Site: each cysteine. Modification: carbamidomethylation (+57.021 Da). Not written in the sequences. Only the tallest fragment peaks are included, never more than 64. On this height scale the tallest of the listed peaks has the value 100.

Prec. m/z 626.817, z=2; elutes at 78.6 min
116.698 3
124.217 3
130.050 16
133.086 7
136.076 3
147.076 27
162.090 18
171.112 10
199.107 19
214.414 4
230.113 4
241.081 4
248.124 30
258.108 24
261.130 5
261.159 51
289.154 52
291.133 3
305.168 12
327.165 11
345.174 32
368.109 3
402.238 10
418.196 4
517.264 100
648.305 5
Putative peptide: [Delta:H(2)C(2)]-VYLDMFLPTQ
Posterior probability: 90%
PTMs: an acetaldehyde adduct on the N-terminus; Share of listed intensity explained: 80%; Cleavages seen: 7 of 9; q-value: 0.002; From protein: Apolipoprotein A-II (A0AAQ4Q1C4); Residues: 192-201
Peak assignments:
517.26,b4
289.15,b2
261.16,a2
345.17,y3
248.12,y2
147.08,y1
199.11,int PT
130.05,y1-NH3
327.17,y3-H2O
171.11,int PT-CO
402.24,b3
648.31,b5
230.11,y2-H2O
136.08,imm Y

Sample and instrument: Species listed for the study: Gasterosteus aculeatus and Schistocephalus solidus. Experimental condition: setting: wild-caught, freshwater lake. Protease: trypsin. Instrument | Q Exactive HF-X.